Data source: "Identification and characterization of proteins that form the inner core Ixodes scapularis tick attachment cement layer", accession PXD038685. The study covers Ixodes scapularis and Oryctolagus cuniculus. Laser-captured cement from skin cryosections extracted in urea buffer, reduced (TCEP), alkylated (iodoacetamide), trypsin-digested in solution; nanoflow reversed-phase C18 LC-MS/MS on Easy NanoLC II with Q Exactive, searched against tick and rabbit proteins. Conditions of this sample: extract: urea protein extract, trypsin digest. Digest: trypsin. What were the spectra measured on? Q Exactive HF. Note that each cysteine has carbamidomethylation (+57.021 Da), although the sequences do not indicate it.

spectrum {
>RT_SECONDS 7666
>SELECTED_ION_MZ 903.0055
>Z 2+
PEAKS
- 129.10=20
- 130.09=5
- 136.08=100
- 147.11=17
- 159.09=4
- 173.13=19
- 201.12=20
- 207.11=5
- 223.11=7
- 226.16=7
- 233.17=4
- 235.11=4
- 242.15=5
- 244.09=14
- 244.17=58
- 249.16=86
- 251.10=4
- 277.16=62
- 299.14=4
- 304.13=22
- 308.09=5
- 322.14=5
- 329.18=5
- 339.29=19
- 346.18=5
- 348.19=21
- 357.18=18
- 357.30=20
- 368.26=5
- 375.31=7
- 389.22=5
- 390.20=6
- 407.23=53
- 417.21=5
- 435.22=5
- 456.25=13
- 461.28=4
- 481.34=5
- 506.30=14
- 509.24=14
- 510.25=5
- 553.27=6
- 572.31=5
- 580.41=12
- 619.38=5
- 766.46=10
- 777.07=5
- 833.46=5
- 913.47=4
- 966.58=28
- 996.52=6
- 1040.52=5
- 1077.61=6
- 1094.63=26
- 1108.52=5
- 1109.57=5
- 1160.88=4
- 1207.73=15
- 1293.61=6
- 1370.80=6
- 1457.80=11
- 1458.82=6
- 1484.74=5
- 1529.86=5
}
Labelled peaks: 147.11 y1; 244.17 y2; 407.23 y3; 506.30 y4; 619.38 y5; 766.46 y6; 966.58 y8; 1094.63 y9; 1207.73 y10; 1370.80 y11; 1457.80 y12; 277.16 b2; 348.19 b3; 435.22 b4; 129.10 y1-18; 130.09 y1-17; 226.16 y2-18; 389.22 y3-18; 390.20 y3-17; 1077.61 y9-17; 417.21 b4-18; 249.16 a2; 173.13 int. SL-28; 201.12 int. SL; 223.11 int. SY-28; 242.15 int. LQ; 251.10 int. SY; 304.13 int. ASY-18; 322.14 int. ASY; 329.18 int. LQS; 461.28 int. SLFI; 136.08 immonium Y
Likeliest peptide: YLASYLQSLFIVYPK
Confidence: secure
Share of listed intensity explained: 74%; Cleavages seen: 12 of 14; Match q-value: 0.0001; Measured neutral mass: 1803.996 Da; Order not fixed by the main ion series: Y1-L2, S8-L9